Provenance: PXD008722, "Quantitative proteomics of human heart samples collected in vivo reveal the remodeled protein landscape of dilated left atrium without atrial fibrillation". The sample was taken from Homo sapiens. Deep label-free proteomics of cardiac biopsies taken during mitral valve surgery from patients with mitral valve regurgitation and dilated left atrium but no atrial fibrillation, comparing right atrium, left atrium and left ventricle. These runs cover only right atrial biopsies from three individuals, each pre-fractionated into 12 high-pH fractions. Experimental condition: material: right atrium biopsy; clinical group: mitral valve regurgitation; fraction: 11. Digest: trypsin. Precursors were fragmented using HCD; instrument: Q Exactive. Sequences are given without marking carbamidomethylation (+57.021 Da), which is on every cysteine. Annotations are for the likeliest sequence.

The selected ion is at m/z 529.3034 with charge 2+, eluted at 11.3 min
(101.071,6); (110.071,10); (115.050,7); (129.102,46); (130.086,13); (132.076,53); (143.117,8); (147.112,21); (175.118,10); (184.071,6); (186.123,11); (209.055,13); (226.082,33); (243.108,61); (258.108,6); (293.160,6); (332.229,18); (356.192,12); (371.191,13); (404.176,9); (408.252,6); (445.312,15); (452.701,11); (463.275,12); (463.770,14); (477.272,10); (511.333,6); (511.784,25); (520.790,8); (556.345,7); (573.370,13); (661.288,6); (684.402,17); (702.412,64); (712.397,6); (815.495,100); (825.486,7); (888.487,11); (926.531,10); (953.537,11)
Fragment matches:
- y1, 147.112
- y3, 332.229
- y4, 445.312
- y5, 573.370
- y6, 702.412
- y7, 815.495
- y7^2+, 408.252
- b2, 243.108
- b3, 356.192
- y1-H2O, 129.102
- y1-NH3, 130.086
- y5-NH3, 556.345
- y6-H2O, 684.402
- y8-NH3, 926.531
- y8-H2O^2+, 463.275
- y8-NH3^2+, 463.770
- b2-NH3, 226.082
- parent-NH3^2+, 520.790
- int GK, 186.123
- int EQ, 258.108
- int QIE, 371.191
- Q immonium, 101.071
Proposed peptide: NQIEQLGKK
Certainty: 0.99
Also possible: -
Modifications: none; Calculated mass: 1056.5928 Da; Precursor error: -0.5 ppm; Matched intensity: 70%; Bonds covered: 6 of 8; From protein: Alpha-aminoadipic semialdehyde synthase, mitochondrial (AASS, Q9UDR5); Protein positions: 515-523; Observed mass: 1056.592 Da; Stretches of unproven order: N1-Q2, G7-K8